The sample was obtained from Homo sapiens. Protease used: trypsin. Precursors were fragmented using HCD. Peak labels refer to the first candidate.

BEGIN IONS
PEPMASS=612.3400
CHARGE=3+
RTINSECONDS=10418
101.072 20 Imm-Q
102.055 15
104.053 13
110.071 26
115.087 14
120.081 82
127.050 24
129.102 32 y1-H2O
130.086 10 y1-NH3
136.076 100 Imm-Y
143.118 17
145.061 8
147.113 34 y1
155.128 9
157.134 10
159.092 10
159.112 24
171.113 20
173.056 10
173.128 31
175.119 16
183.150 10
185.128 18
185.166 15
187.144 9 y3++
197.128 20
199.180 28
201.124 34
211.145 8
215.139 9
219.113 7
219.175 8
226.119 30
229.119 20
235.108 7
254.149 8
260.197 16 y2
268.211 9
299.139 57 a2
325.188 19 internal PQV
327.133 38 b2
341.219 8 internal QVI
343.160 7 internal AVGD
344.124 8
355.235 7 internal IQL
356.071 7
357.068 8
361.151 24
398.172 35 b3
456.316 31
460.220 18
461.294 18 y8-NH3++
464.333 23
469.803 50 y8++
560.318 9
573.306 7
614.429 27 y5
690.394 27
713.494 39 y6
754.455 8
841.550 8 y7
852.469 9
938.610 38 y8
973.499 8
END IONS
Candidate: YYAVGDIDPQVIQLLK
Probability correct: 0.99
Mods: none; Calculated monoisotopic mass: 1833.9877 Da; Bond coverage: 9 of 15; Source protein: PAX-interacting protein 1 (PAXIP1, Q6ZW49); Residues: 18-33; Measured neutral mass: 1833.998 Da; Order taken from the database: V4-D8, I12-Q13